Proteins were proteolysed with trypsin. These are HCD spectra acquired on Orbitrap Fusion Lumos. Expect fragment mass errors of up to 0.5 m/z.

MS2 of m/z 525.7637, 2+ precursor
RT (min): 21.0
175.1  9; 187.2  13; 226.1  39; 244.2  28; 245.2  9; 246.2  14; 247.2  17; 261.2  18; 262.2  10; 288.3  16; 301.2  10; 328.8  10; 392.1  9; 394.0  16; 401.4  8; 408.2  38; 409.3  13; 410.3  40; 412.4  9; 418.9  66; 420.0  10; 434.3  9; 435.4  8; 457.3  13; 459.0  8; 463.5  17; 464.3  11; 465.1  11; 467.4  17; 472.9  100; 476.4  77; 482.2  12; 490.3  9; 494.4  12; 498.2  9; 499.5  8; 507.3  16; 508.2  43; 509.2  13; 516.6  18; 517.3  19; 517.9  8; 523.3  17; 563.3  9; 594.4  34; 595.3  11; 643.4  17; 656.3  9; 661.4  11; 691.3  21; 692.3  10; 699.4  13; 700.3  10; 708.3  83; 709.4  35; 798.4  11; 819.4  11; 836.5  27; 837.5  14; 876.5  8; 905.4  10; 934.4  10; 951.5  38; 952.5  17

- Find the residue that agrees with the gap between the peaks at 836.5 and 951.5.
  The interval measures 115.0 and matches aspartate (D), residue mass 115.0.

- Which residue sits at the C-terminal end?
  K = lysine.

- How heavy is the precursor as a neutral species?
  1049.513 Da, calculated as (m/z − 1.00728) × 2.

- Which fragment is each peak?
  187.2 a(2)+
244.2 y(2)-NH3+
261.2 y(2)+
408.2 y(3)+
409.3 y(3)+ iso1
418.9 y(7)++
457.3 b(4)+
476.4 y(8)++
523.3 y(4)+
594.4 y(5)+
595.3 y(5)+ iso1
643.4 b(6)+
691.3 y(6)-NH3+
692.3 y(6)-NH3+ iso1
708.3 y(6)+
709.4 y(6)+ iso1
819.4 y(7)-NH3+
836.5 y(7)+
837.5 y(7)+ iso1
934.4 y(8)-NH3+
951.5 y(8)+
952.5 y(8)+ iso1

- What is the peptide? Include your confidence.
  VDKNADFNK
Probability: 99%

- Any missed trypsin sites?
  The enzyme failed to cut after K3, giving a count of 1.

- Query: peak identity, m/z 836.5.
  Ion y(7)+ is the peak at m/z 836.5: the last 7 residues (KNADFNK), charge 1+.